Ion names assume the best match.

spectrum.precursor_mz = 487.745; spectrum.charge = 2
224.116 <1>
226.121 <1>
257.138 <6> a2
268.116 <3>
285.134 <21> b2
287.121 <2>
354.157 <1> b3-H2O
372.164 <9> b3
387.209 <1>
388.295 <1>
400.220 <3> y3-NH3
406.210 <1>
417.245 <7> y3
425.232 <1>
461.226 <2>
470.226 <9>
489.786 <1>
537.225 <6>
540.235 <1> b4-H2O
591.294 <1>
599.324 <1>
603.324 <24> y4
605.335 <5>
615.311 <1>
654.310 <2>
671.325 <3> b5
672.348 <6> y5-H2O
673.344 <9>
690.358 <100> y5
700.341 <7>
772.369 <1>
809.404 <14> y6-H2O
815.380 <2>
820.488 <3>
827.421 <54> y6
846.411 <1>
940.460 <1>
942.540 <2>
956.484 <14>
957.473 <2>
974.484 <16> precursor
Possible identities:
1. FHSWLER (prob. 0.99)
Explained intensity: 76% | Cleavages seen: 5 of 6 | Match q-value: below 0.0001 | Precursor neutral mass: 973.475 Da | Order not shown by the fragments: E6-R7

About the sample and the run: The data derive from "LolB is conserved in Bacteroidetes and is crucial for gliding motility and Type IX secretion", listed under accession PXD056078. The sample analysed here came from Flavobacterium johnsoniae. Proteolysis was carried out with trypsin. Acquisition instrument: timsTOF Pro.